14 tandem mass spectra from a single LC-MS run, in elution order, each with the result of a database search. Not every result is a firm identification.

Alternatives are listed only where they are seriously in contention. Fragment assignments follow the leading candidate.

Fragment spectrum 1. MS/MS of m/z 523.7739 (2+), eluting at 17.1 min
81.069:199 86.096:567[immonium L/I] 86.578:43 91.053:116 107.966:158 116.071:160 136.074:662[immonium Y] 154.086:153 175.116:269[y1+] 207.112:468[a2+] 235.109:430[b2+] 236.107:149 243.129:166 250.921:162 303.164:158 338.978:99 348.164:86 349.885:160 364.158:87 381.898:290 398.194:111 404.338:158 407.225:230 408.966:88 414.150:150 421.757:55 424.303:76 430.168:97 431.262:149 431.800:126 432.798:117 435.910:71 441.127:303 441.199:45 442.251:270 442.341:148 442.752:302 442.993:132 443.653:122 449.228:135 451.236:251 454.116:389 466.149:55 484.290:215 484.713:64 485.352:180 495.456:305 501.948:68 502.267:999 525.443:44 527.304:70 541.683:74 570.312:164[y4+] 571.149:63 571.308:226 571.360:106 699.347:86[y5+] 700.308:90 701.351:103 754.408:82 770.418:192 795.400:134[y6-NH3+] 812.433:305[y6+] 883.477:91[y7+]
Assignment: YALESHK[+43.0058]R
Confidence in the match: probable
Other possibilities: none
PTMs: carbamylation on K7
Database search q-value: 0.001
Observed mass: 1045.533 Da
Order not fixed by the main ion series: S5-K7

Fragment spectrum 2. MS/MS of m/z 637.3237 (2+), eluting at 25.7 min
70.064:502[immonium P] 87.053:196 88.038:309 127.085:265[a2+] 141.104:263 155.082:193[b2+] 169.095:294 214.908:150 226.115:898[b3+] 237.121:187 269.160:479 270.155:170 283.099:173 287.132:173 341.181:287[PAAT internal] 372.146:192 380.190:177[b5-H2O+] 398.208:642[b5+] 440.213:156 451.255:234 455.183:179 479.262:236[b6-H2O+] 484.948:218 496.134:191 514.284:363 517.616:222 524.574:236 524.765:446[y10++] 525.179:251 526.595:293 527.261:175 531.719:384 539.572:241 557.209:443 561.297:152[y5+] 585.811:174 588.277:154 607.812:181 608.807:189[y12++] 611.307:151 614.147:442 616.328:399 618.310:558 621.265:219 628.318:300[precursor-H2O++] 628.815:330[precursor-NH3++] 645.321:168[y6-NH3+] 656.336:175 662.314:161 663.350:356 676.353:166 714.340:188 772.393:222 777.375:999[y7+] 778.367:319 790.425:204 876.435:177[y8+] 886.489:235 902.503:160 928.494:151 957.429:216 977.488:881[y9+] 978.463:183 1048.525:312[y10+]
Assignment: GPAATVN[+0.9840]TGETVR
Confidence in the match: probable
Other possibilities: none
PTMs: deamidation on N7
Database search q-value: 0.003
Observed mass: 1272.633 Da
Order not fixed by the main ion series: N7-T8, G9-R13

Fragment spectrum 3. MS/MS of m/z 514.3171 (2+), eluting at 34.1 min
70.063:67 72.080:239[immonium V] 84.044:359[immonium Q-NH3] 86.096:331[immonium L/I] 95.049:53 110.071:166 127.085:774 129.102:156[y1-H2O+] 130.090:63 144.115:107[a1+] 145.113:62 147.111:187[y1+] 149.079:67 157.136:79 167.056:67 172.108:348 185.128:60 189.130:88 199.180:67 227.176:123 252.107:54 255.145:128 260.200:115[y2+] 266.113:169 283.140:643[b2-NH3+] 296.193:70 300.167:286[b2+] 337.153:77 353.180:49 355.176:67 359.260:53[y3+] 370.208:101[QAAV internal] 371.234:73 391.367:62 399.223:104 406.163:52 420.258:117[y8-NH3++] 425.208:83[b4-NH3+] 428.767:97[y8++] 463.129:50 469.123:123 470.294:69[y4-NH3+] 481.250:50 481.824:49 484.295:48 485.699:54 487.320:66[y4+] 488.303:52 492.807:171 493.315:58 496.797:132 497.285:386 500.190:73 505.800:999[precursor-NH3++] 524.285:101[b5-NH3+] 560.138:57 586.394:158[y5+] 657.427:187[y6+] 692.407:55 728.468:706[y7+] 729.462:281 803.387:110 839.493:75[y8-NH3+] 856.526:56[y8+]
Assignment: K[+43.0058]QAAVQVLK
Confidence in the match: probable
Other possibilities: [+43.0058]-KQAAVQVLK - outside chance
These differ only in where the modification sits.
PTMs: carbamylation on K1
Observed mass: 1026.620 Da
Order not fixed by the main ion series: none

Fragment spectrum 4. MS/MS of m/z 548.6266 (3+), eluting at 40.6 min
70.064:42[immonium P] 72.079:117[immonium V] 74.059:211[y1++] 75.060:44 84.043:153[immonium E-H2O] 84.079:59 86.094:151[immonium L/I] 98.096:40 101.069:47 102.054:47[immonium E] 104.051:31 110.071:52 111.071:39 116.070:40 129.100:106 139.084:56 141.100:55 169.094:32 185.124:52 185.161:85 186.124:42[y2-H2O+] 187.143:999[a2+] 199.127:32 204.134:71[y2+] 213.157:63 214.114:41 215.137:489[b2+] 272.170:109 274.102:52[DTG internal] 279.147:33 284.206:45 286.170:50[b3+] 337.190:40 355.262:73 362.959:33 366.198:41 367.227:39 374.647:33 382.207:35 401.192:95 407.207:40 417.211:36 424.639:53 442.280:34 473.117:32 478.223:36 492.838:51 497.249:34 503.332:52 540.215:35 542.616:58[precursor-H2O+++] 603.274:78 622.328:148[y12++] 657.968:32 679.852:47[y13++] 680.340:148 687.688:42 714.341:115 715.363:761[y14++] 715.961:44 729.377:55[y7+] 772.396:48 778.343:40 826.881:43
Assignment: TLADTGVEKPADLEGK
Confidence in the match: outside chance
Other possibilities: none
Observed mass: 1642.858 Da

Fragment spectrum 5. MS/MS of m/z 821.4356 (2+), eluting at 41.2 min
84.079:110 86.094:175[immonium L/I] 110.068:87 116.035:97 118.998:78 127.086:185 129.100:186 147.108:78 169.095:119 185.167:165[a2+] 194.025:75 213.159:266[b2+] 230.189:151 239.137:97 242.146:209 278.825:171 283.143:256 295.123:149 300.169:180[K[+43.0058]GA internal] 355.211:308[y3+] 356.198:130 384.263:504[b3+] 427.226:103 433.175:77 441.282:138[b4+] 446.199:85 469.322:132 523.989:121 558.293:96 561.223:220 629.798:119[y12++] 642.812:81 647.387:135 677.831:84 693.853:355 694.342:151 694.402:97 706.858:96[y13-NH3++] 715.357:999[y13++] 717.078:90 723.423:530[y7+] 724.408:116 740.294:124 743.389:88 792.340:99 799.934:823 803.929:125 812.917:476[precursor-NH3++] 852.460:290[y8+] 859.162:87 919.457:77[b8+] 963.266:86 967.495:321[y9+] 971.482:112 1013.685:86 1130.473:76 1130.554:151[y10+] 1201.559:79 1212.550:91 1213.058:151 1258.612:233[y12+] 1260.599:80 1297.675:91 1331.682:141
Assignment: LVK[+43.0058]GAYDEPASIAHK
Confidence in the match: probable
Other possibilities: none
PTMs: carbamylation on K3
Observed mass: 1640.857 Da
Order not fixed by the main ion series: L1-V2, P9-I12, A13-K15

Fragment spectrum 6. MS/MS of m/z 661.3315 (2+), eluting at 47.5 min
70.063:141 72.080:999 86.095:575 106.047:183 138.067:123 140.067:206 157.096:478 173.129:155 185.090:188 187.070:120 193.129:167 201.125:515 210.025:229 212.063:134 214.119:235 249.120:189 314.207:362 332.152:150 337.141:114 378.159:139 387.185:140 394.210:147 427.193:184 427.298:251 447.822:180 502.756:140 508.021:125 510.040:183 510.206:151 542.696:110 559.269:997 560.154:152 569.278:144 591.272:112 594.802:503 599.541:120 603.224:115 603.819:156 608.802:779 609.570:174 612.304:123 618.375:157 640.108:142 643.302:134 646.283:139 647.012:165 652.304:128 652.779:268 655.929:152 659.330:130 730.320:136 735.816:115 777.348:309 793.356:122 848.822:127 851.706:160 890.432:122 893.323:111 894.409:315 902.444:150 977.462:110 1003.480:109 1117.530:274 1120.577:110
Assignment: no reliable match
Observed mass: 1320.648 Da

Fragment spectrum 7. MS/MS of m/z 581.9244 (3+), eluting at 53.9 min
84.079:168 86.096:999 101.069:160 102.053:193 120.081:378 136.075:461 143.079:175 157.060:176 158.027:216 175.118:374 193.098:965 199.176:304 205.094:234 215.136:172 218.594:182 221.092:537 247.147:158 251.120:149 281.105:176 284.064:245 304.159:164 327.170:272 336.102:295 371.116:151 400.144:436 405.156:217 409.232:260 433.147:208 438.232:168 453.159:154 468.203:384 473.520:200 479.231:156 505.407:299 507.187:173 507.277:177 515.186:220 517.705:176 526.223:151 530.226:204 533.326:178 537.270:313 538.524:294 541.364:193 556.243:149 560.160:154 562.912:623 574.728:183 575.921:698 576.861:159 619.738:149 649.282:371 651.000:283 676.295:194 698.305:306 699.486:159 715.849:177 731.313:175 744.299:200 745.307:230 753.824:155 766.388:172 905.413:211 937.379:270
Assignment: no peptide assigned
Observed mass: 1742.751 Da

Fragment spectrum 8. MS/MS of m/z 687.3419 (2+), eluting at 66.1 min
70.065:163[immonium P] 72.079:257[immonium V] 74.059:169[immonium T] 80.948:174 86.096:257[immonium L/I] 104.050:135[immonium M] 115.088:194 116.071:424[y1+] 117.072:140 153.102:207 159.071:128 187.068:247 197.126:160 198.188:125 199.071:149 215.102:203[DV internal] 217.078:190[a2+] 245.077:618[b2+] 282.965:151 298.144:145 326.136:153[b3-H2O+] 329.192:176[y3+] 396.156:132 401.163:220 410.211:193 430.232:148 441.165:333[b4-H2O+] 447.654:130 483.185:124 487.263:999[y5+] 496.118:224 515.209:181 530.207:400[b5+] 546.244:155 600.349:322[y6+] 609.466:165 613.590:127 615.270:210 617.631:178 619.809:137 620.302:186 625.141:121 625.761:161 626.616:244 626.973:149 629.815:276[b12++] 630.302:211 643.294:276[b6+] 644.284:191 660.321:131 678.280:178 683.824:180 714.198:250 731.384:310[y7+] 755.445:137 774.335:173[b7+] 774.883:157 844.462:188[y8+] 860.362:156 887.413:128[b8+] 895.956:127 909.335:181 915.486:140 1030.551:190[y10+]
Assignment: EDVDALMLGTGRP
Confidence in the match: secure
Other possibilities: none
PTMs: none
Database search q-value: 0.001
Observed mass: 1372.669 Da
Cleavage: one end was not made by the enzyme
Order not fixed by the main ion series: E1-D2, D4-A5, G9-T10, G11-R12

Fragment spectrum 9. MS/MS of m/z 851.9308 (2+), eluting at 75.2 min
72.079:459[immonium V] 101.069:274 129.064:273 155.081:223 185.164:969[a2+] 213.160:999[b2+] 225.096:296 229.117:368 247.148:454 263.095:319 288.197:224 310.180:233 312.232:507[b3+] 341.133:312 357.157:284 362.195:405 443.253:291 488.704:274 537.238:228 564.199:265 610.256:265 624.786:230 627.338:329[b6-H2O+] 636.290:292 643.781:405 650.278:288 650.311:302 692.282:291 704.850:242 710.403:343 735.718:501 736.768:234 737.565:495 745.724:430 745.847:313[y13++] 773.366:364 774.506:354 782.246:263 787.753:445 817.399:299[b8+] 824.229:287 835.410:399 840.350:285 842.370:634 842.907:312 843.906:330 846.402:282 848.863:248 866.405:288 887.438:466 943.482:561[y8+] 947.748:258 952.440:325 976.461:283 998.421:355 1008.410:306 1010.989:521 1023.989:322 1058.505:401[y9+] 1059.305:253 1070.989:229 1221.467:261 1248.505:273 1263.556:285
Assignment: LVVFDADGSISWTHR
Confidence in the match: uncertain
Other possibilities: none
Observed mass: 1701.847 Da

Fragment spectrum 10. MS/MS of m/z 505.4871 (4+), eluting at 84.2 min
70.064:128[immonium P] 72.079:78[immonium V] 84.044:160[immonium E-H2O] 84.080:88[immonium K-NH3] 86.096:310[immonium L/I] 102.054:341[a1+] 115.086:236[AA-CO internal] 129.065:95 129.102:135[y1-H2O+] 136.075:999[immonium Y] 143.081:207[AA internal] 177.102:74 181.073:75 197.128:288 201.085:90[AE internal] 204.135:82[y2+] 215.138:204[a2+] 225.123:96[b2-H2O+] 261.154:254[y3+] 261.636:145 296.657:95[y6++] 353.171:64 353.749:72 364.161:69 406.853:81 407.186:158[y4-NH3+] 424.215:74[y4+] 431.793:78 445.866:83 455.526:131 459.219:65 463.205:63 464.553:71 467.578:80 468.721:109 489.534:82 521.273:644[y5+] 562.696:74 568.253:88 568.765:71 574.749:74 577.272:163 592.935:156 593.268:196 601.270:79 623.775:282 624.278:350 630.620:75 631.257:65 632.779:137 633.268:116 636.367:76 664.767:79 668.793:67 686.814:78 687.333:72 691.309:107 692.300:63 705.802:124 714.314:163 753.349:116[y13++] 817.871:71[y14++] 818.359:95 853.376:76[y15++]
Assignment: ELAAEGIEVWQYAPYGGK with a potassium ion in place of a proton (+37.956 Da) (unlocalised)
Confidence in the match: uncertain
Other possibilities: none
Observed mass: 2017.919 Da

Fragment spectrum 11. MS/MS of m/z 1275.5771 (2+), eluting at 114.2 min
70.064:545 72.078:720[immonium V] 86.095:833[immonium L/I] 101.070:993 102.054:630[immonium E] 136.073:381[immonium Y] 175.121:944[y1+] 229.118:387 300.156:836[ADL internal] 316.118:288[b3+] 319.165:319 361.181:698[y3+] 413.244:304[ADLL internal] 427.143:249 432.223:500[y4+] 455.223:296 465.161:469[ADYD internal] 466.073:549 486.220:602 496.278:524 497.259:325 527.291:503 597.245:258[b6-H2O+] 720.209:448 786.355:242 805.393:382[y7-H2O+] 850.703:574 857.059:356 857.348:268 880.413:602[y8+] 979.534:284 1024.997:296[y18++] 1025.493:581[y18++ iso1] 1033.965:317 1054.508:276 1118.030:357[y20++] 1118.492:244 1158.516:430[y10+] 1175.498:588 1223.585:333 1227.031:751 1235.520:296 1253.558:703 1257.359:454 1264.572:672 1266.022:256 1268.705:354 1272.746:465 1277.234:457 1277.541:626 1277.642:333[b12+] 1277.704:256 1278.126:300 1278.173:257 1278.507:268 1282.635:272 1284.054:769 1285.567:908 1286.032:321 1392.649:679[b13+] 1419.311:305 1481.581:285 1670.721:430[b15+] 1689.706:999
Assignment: AEDADLLETILADYDGYEVAGER with a sodium ion in place of a proton (+21.982 Da) (unlocalised)
Confidence in the match: outside chance
Other possibilities: none
Observed mass: 2549.140 Da

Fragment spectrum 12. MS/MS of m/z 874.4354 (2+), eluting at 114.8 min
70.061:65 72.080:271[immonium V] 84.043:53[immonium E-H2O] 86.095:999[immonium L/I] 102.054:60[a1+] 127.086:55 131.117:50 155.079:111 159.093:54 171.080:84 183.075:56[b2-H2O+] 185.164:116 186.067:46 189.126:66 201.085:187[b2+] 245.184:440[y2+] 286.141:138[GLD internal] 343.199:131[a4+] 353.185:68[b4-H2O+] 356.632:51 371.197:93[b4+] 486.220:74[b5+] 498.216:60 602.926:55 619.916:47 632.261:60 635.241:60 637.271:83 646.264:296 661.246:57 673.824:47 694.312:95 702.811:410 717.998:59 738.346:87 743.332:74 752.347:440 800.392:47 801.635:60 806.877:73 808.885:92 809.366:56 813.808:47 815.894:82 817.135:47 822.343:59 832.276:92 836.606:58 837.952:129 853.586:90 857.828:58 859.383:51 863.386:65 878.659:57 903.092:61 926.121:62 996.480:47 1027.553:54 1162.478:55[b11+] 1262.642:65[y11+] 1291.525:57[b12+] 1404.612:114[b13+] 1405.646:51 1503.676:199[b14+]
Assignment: EAGLDPDAIEEELVIL plus a sodium ion in place of a proton (+21.982 Da), site not determined
Confidence in the match: uncertain
Other possibilities: none
Observed mass: 1746.856 Da

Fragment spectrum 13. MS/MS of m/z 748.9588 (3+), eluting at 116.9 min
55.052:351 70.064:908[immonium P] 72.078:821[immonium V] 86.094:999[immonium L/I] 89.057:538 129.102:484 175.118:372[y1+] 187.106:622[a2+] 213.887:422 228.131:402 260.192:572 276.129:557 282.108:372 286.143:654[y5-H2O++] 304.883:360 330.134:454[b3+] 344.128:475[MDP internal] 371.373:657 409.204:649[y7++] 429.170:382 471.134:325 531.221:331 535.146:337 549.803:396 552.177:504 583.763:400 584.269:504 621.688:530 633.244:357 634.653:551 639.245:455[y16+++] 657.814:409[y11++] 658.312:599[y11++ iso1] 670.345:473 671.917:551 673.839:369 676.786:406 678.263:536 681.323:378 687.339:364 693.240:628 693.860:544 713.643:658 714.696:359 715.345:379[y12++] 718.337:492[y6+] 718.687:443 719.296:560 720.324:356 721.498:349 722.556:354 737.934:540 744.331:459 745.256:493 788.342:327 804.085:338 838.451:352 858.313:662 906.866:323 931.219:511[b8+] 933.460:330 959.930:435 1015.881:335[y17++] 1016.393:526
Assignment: DVDDSDMDPVDWVEDALDR plus a calcium ion in place of two protons (+37.947 Da), site not determined
Confidence in the match: uncertain
Other possibilities: none
Observed mass: 2243.855 Da

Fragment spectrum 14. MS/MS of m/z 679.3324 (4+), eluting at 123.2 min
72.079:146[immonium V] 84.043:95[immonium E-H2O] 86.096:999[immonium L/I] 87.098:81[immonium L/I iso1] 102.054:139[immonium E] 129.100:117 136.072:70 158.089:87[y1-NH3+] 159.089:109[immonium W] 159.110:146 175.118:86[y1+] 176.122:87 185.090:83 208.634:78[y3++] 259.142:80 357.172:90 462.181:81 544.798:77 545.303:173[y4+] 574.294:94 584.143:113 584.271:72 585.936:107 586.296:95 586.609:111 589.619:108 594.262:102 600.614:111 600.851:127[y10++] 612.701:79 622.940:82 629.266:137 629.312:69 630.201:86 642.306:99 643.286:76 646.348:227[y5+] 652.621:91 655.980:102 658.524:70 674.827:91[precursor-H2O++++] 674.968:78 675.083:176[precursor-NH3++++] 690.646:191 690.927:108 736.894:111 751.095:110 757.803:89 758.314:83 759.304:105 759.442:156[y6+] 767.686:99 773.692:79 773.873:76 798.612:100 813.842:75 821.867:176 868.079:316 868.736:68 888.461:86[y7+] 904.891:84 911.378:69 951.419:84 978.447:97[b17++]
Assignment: IGVQEDWGAYIEDLKAEITEQLR with a calcium ion in place of two protons (+37.947 Da) (unlocalised)
Confidence in the match: uncertain
Other possibilities: none
Observed mass: 2713.300 Da

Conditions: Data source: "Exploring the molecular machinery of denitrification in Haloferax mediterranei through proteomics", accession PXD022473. The sample analysed here came from Haloferax mediterranei ATCC 33500. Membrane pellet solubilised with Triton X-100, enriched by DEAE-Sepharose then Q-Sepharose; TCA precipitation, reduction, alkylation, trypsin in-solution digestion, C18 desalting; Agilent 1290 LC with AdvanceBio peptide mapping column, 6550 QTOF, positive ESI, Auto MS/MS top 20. Proteolytic enzyme: trypsin. Peptides were fragmented with CID.